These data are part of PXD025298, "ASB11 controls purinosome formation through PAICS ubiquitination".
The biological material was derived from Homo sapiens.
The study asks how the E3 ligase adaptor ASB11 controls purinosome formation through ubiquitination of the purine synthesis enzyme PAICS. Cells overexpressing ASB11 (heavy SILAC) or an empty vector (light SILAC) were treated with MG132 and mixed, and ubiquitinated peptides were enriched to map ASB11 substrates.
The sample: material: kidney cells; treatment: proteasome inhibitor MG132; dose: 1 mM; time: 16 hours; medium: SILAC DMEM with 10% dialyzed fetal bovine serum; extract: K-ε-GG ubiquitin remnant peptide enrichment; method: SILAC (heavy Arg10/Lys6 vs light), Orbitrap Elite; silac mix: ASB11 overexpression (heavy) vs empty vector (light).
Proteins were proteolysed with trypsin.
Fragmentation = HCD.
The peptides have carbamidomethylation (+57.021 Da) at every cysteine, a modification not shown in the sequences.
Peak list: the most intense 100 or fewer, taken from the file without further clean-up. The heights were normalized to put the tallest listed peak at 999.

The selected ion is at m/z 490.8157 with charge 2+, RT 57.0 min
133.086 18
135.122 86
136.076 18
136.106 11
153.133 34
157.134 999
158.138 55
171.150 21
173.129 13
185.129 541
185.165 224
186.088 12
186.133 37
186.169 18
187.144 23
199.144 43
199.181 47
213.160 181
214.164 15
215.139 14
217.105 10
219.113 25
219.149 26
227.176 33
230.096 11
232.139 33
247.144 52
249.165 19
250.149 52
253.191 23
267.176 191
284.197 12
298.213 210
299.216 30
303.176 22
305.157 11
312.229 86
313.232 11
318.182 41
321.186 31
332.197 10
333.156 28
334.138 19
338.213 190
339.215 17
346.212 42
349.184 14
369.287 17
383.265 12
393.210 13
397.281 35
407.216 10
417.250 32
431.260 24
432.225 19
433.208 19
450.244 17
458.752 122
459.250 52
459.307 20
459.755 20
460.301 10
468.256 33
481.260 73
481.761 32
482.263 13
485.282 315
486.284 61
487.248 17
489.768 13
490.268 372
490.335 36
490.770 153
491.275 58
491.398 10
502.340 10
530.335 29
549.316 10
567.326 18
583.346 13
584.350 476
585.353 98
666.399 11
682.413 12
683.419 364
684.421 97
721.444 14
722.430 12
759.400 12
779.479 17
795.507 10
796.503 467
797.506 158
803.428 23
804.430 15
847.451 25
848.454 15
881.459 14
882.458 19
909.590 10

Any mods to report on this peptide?
Yes, the peptide has a heavy SILAC label on K9.

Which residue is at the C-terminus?
Lysine, written K.

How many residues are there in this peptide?
9 amino acid residues.

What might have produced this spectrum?
AILVVFANK(+6.02) (prob. 99%)

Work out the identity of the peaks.
157.134 [a2] | 185.129 [b2] | 584.350 [y5] | 796.503 [y7] | 683.419 [y6] | 485.282 [y4] | 185.165 [internal LV-CO] | 298.213 [b3] | 267.176 [y2] | 338.213 [y3] | 213.160 [internal LV] | 797.506 [y7 isotope] | 585.353 [y5 isotope] | 684.421 [y6 isotope] | 312.229 [internal LVV] | 135.122 [y1-H2O] | 486.284 [y4 isotope] | 158.138 [a2 isotope] | 250.149 [y2-NH3] | 247.144 [internal VF] | 199.181 [internal IL-CO] | 199.144 [internal VV] | 346.212 [internal VVF] | 318.182 [internal VFA] | 186.133 [b2 isotope] | 397.281 [b4] | 153.133 [y1] | 227.176 [internal IL] | 468.256 [y4-NH3] | 417.250 [internal VVFA] | 321.186 [y3-NH3] | 299.216 [b3 isotope] | 333.156 [internal FAN] | 219.149 [internal VF-CO] | 219.113 [internal FA] | 171.150 [internal VV-CO] | 249.165 [y2-H2O] | 432.225 [internal VFAN] | 567.326 [y5-NH3] | 186.169 [internal LV-CO isotope] | 339.215 [y3 isotope] | 779.479 [y7-NH3] | 369.287 [a4] | 214.164 [internal LV isotope] | 186.088 [internal AN] | 666.399 [y6-NH3] | 136.106 [y1-NH3] | 313.232 [internal LVV isotope] | 909.590 [y8]

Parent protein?
ADP-ribosylation factor-like protein 1 (ARL1, P40616), residues 119 to 127.

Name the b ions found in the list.
b2, b3 and b4.

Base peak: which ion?
The peak at m/z 157.134 is assigned to a2, which represents the first 2 residues (AI), charge 1+, minus CO.